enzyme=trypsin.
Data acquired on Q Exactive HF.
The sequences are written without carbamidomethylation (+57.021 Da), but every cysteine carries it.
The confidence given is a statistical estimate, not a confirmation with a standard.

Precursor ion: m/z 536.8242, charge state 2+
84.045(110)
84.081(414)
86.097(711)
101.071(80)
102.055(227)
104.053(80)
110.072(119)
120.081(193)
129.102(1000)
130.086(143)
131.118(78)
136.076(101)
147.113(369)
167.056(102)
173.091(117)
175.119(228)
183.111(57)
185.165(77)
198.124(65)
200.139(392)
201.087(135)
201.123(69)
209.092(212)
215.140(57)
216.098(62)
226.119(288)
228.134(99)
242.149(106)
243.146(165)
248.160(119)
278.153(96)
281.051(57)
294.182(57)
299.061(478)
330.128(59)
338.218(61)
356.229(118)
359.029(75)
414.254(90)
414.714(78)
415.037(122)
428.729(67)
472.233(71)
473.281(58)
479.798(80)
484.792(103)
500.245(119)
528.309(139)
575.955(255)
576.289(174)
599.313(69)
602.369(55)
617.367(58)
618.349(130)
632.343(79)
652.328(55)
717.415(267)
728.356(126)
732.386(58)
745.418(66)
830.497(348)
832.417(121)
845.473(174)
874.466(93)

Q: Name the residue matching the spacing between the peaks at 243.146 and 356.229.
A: Gap of 113.083 observed, consistent with residue mass 113.084 for leucine or isoleucine (L/I).

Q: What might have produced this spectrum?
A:
1. NKLVEQITK	very strong

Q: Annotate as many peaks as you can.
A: imm. E-H2O (84.045), imm. K-NH3 (84.081), imm. L/I (86.097), imm. Q (101.071), imm. E (102.055), y1-H2O+ (129.102), y1-NH3+ (130.086), y1+ (147.113), b2-NH3+ (226.119), b2+ (243.146), y2+ (248.160), b3-H2O+ (338.218), b3+ (356.229), y8++ (479.798), parent-NH3++ (528.309), y5+ (618.349), y6+ (717.415), y7+ (830.497)

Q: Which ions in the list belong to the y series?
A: y1, y2, y5, y6, y7 and y8.